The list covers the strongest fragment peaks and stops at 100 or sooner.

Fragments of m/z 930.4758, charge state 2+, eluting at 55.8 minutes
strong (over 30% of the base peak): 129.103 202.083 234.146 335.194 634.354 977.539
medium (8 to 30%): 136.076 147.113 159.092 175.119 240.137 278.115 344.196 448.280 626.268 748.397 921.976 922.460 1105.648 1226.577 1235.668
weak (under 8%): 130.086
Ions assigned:
| m/z | ion |
|---|---|
| 129.10 | y1-H2O |
| 130.09 | y1-NH3 |
| 136.08 | Imm-Y |
| 147.11 | y1 |
| 159.09 | Imm-W |
| 202.08 | b2 |
| 234.15 | y2 |
| 278.12 | internal-NY |
| 335.19 | y3 |
| 344.20 | internal-PFV |
| 448.28 | y4 |
| 626.27 | b5 |
| 634.35 | y5 |
| 748.40 | y12²⁺ |
| 977.54 | y8 |
| 1105.65 | y9 |
| 1226.58 | b10 |
First choice: SNYNFEKPFVWLTSK
P(correct): 99%
PTMs: none; Chemical formula: C89H126N20O24; Monoisotopic mass: 1858.9254 Da; Precursor error: +6.3 ppm; Share of listed intensity explained: 88%; Bond coverage: 10 of 14; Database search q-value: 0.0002; From protein: GTP-binding nuclear protein Ran (ranA, P33519); Protein positions: 149-163; Neutral mass: 1858.937 Da; Residues whose order the peaks leave open: S1-N2, N4-F5, P8-V10

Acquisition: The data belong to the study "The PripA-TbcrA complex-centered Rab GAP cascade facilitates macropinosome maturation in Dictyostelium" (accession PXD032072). This one is from Dictyostelium discoideum. The sample was digested using trypsin. Instrument = Q Exactive; fragmentation = HCD.